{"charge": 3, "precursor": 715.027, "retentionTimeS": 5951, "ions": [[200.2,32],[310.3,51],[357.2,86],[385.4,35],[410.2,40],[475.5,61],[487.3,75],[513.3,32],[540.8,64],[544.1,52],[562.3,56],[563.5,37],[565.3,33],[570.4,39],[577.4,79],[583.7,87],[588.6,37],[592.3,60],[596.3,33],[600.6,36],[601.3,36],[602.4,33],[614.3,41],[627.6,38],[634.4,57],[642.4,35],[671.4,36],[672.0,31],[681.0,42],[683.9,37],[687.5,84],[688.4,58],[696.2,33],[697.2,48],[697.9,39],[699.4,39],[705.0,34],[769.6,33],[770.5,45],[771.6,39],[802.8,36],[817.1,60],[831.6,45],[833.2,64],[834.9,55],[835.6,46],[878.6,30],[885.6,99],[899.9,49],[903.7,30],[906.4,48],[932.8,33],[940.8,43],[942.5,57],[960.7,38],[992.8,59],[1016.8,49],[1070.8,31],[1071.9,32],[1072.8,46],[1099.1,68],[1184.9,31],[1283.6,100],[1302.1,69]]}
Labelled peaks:
475.5: y4
588.6: y5 +I
831.6: y7 +DQ
1072.8: y9 +LQ
687.5: y11(2+) +DW
357.2: b4
614.3: b6 +QE
671.4: b7 +G
770.5: b8 +V
885.6: b9 +D
834.9: b15(2+)
Matches:
1. GEGLQEGVDWLQDQIQTVK	0.99
PTMs: none
Molecular formula: C93H147N25O33
Theoretical neutral mass: 2142.0593 Da
Intensity explained: 21%
Cleavages seen: 9 of 18
Protein's organism: Homo sapiens
Precursor neutral mass: 2142.059 Da
Residues the ladder does not order: G1-L4, Q5-E6, L11-Q12, D13-Q14, Q16-K19

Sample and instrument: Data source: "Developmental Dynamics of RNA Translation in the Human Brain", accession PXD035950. Taxon: Homo sapiens. Experimental condition: material: cerebral cortex; time: prenatal. The enzyme used for digestion was trypsin. How were the spectra acquired? On LTQ Orbitrap Velos, using CID. Expect fragment mass errors of up to 0.5 m/z.